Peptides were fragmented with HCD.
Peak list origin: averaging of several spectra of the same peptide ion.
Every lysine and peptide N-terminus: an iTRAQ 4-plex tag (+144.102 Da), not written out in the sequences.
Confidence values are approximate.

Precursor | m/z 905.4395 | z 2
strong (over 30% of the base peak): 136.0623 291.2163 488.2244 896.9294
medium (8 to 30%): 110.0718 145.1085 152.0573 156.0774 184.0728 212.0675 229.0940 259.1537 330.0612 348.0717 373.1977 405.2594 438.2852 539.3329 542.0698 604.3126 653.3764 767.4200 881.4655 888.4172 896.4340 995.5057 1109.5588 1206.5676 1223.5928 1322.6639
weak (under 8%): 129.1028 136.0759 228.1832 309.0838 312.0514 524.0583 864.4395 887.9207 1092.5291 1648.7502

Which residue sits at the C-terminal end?
K (lysine).

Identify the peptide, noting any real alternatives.
NNDVNNNNNNTFK (99%)

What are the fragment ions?
145.11  whole tag
229.09  internal-NN
259.15  b1
291.22  y1
373.20  b2
438.29  y2
488.22  b3
539.33  y3
653.38  y4
767.42  y5
864.44  y6-NH3
881.47  y6
896.43  p-H2O 2+
896.93  p-NH3 2+
995.51  y7
1092.53  y8-NH3
1109.56  y8
1206.57  y9-NH3
1223.59  y9
1322.66  y10

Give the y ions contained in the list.
y1, y2, y3, y4, y5, y6, y7, y8, y9 and y10.

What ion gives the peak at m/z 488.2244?
Identity of m/z 488.2244: b3 - the first 3 residues (NND), charge 1+.